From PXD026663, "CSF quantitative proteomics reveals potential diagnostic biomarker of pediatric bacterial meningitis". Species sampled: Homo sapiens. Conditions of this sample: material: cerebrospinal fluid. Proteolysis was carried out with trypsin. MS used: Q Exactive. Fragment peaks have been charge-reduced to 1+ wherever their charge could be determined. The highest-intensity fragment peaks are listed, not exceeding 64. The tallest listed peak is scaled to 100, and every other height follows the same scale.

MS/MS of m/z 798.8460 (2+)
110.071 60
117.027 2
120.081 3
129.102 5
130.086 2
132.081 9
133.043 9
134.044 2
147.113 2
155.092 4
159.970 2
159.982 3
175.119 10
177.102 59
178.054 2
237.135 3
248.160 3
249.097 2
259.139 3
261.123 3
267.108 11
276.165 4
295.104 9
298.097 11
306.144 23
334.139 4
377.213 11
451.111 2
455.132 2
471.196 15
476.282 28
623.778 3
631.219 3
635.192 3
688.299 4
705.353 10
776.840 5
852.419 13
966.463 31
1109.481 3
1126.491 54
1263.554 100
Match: (+57.02)-FEHC(+57.02)NFNDVTTR (prob. 0.70); or none of these (prob. 0.30)
Precursor neutral mass: 1595.677 Da
Ions assigned: 1263.55 y10, 110.07 imm(H), 177.10 a1, 1126.49 y9, 966.46 y8, 476.28 y4, 306.14 a2, 471.20 b3, 852.42 y7, 298.10 internal HC(+57.02), 377.21 y3, 267.11 internal EH, 175.12 y1, 705.35 y6, 133.04 imm(C(cam)), 276.17 y2, 334.14 b2, 120.08 imm(F), 259.14 y2-NH3, 631.22 b4, 249.10 internal EH-H2O